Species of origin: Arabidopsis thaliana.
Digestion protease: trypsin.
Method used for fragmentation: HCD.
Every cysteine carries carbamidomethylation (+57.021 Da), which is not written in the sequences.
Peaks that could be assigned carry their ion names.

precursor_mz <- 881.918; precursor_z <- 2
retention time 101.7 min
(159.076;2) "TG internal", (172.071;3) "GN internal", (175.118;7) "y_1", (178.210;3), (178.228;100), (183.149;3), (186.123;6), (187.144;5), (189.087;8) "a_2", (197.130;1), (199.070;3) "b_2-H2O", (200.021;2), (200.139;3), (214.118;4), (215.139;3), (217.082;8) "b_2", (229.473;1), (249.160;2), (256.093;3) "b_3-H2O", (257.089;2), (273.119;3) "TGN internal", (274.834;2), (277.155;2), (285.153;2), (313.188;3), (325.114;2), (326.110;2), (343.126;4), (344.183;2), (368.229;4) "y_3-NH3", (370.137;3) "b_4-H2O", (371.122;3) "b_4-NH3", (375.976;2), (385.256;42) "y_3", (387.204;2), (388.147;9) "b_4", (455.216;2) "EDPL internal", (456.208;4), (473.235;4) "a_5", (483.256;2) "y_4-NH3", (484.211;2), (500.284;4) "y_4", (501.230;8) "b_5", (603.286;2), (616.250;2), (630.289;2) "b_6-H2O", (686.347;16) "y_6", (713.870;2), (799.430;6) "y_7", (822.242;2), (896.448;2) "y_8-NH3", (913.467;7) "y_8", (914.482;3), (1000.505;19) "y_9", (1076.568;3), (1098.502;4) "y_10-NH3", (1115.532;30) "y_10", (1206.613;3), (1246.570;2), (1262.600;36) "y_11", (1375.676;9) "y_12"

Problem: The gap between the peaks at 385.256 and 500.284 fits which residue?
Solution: The gap equals 115.028 and corresponds to aspartate (D), which has a residue mass of 115.027.

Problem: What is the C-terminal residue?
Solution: It is arginine (R).

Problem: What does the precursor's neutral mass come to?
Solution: It comes to 1761.821 Da, via (m/z − 1.00728) × 2.

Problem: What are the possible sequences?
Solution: DTGNLFDSNLGEDPLR [99%]

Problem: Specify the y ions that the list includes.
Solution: y1, y3, y4, y6, y7, y8, y9, y10, y11 and y12.